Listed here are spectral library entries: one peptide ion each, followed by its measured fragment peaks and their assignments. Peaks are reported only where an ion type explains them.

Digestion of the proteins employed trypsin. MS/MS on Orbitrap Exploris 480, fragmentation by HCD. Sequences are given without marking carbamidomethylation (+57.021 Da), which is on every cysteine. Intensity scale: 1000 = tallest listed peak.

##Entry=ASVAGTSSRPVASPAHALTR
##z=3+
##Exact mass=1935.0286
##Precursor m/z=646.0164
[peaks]
110.071(52) Imm-H
131.082(86) a2
143.118(64) int(VA-CO)
157.097(44) int(SP-CO)
159.076(179) b2
159.112(75) int(SV-CO)
171.113(68) int(VA)
175.119(110) y1
185.092(67) int(SP)
187.107(66) int(SV)
238.119(60) int(ASP-H2O)
240.134(515) b3-H2O
256.130(65) int(ASP)
258.144(253) b3
299.178(58) y5²⁺
329.183(93) b4
383.223(71) y7²⁺
593.323(45) y18³⁺
681.879(58) y13²⁺
725.398(121) y14²⁺
765.435(92) y7
775.924(136) y15²⁺
795.432(52) y16-H2O²⁺
804.433(831) y16²⁺
830.945(44) b18²⁺
831.444(68) y17-NH3²⁺
839.952(1000) y17²⁺
889.483(147) y18²⁺
1119.625(47) y11
How sure: 99%

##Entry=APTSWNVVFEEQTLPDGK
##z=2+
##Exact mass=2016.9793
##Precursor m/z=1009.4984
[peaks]
129.102(38) y1-H2O
141.102(91) a2
147.113(36) y1
159.092(29) Imm-W
169.097(108) b2
186.124(45) y2-H2O
199.108(35) int(PT)
204.134(244) y2
214.119(37) int(NV)
270.146(86) b3
319.162(40) y3
339.166(74) b4-H2O
357.177(98) b4
398.205(67) y4-H2O
416.213(1000) y4
515.259(96) a5
525.245(79) b5-H2O
529.299(132) y5
543.255(52) b5
630.344(83) y6
640.271(50) b6-NH3
657.299(115) b6
685.326(79) int(PTSWNV)
728.369(74) a7
738.352(65) b7-H2O
739.346(107) b7-NH3
756.366(197) b7
855.434(130) b8
887.443(82) y8
1000.988(53) prec-NH3²⁺
1002.505(43) b9
1016.486(131) y9
1131.554(40) b10
1163.555(308) y10
1262.625(435) y11
1361.693(120) y12
1471.672(52) b13-H2O
1475.729(222) y13
1602.776(46) b14
1603.772(53) b14 iso1
1661.816(76) y14
1849.909(33) y16
How sure: 99%

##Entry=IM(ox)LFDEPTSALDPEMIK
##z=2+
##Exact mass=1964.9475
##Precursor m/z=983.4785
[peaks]
120.081(49) Imm-F
147.112(81) y1
197.128(86) b2-CH4SO
217.137(75) int(MI-CO)
227.103(41) int(EP)
233.132(60) a2
245.131(138) int(MI)
260.197(57) y2
261.126(955) b2
310.212(39) b3-CH4SO
374.210(533) b3
376.188(56) int(LFD)
391.239(67) y3
392.146(51) int(FDE)
408.194(92) int(M(ox)LF)
493.285(90) a4
521.280(86) b4
572.311(44) b5-CH4SO
585.285(117) int(PTSALD)
599.319(36) y5-H2O
617.332(982) y5
636.304(130) b5
701.351(92) b6-CH4SO
732.359(165) y6
737.353(83) a6
765.346(124) b6
845.443(117) y7
916.482(94) y8
1003.515(109) y9
1104.552(85) y10
1201.613(1000) y11
1312.649(59) y12-H2O
1330.656(197) y12
1445.685(348) y13
1592.755(232) y14
How sure: 99%